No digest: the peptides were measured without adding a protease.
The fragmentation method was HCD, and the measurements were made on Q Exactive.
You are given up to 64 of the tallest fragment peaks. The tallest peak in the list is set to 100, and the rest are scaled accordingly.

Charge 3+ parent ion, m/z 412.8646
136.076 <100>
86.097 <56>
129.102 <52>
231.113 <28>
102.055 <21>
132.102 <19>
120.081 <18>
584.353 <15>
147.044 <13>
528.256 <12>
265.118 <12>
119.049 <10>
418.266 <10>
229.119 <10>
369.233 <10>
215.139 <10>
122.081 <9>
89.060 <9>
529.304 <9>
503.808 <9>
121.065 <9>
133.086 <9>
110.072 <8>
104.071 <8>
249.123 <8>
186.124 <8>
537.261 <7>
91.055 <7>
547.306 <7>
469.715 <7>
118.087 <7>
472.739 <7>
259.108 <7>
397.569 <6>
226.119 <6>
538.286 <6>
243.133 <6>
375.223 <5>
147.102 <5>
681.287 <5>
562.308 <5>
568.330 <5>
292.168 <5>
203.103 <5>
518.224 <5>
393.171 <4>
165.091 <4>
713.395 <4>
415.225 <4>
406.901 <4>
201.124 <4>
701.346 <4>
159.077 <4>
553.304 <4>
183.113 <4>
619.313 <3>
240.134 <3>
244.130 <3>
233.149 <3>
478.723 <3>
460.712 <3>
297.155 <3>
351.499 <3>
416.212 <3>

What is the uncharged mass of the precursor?
The expression (m/z − 1.00728) × 3 evaluates to 1235.572 Da.

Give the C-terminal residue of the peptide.
It is valine (V).

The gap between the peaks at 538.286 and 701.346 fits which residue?
Delta = 163.060; match: tyrosine (Y) (residue mass 163.063).

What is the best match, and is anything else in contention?
YEDKYYKEV
Certainty: very strong, 99%

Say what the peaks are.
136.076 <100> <immonium Y>
86.097 <56> <?>
129.102 <52> <?>
231.113 <28> <?>
102.055 <21> <immonium E>
132.102 <19> <?>
120.081 <18> <?>
584.353 <15> <?>
147.044 <13> <?>
528.256 <12> <y8-H2O++>
265.118 <12> <a2>
119.049 <10> <?>
418.266 <10> <?>
229.119 <10> <y2-H2O>
369.233 <10> <?>
215.139 <10> <?>
122.081 <9> <?>
89.060 <9> <?>
529.304 <9> <?>
503.808 <9> <?>
121.065 <9> <?>
133.086 <9> <?>
110.072 <8> <?>
104.071 <8> <?>
249.123 <8> <?>
186.124 <8> <?>
537.261 <7> <y8++>
91.055 <7> <?>
547.306 <7> <?>
469.715 <7> <?>
118.087 <7> <y1>
472.739 <7> <y7++>
259.108 <7> <?>
397.569 <6> <?>
226.119 <6> <?>
538.286 <6> <y4>
243.133 <6> <?>
375.223 <5> <y3>
147.102 <5> <?>
681.287 <5> <b5-H2O>
562.308 <5> <?>
568.330 <5> <?>
292.168 <5> <?>
203.103 <5> <?>
518.224 <5> <b4-H2O>
393.171 <4> <?>
165.091 <4> <?>
713.395 <4> <?>
415.225 <4> <y6++>
406.901 <4> <?>
201.124 <4> <?>
701.346 <4> <y5>
159.077 <4> <?>
553.304 <4> <?>
183.113 <4> <?>
619.313 <3> <?>
240.134 <3> <?>
244.130 <3> <?>
233.149 <3> <?>
478.723 <3> <?>
460.712 <3> <?>
297.155 <3> <?>
351.499 <3> <?>
416.212 <3> <?>